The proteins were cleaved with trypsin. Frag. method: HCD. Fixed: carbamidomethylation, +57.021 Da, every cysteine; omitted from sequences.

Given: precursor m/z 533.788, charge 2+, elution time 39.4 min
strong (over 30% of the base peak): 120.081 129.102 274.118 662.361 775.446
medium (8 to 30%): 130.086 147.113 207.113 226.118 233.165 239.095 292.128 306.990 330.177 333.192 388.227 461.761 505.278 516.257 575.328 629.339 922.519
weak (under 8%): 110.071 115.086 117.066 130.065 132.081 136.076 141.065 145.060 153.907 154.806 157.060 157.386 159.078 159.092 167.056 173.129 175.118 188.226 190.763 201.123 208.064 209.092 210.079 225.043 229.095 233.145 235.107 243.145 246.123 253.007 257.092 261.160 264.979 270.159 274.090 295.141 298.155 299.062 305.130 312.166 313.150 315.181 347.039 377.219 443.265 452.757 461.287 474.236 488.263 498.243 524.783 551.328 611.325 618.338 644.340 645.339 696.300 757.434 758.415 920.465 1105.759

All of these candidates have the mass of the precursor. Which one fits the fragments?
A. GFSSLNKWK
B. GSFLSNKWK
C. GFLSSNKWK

B - GSFLSNKWK. Count of matched b and y ions: 9 for A, 13 for B and 7 for C.

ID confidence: 0.99
Marked peaks: y(1) = 147.113; y(2) = 333.192; y(3) = 461.287; y(4) = 575.328; y(5) = 662.361; y(6) = 775.446; y(6)²⁺ = 388.227; y(7) = 922.519; y(7)²⁺ = 461.761; y(8)²⁺ = 505.278; b(2) = 145.060; b(3) = 292.128; b(8) = 920.465; y(1)-H2O = 129.102; y(1)-NH3 = 130.086; y(2)-H2O = 315.181; y(5)-NH3 = 645.339; y(6)-H2O = 757.434; y(6)-NH3 = 758.415; y(7)-H2O²⁺ = 452.757; b(3)-H2O = 274.118; b(5)-H2O = 474.236; a(2) = 117.066; precursor-H2O²⁺ = 524.783; int LS-CO = 173.129; int LS = 201.123; int SF-CO = 207.113; int FL-CO = 233.165; int SF = 235.107; int NK = 243.145; int FL = 261.160; int SNK-H2O = 312.166; int SNK = 330.177; int SNKW = 516.257; imm. F = 120.081; imm. W = 159.092